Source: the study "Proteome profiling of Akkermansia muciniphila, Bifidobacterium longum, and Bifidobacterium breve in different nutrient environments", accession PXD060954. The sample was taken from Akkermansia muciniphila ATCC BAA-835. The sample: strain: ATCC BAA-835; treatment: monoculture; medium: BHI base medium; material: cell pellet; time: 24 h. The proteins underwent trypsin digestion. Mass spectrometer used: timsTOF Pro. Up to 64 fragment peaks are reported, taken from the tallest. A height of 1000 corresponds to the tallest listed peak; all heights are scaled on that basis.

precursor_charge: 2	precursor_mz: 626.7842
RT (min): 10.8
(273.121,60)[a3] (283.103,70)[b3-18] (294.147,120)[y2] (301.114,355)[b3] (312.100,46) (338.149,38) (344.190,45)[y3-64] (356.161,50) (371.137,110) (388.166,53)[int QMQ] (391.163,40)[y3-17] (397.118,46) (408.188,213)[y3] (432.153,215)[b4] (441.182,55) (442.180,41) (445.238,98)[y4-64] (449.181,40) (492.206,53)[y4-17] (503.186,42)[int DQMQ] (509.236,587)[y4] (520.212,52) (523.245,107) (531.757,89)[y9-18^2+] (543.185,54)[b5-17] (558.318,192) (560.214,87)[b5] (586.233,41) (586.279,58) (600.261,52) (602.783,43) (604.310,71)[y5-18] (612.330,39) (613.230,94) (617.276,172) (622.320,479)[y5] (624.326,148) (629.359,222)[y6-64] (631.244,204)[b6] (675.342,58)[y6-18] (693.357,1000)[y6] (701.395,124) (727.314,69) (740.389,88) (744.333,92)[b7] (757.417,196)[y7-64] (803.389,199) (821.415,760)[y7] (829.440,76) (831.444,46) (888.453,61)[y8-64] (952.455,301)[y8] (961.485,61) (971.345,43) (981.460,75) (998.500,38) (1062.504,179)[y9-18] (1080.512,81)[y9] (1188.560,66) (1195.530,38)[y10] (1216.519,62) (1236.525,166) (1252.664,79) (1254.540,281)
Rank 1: GDQMQALTNM[+15.9949]K
Est. probability: 99%
Calculated mass: 1251.5588 Da
Explained intensity: 67%
Backbone bonds with an ion: 9 of 10
Observed mass: 1251.554 Da
Residues the ladder does not order: M10-K11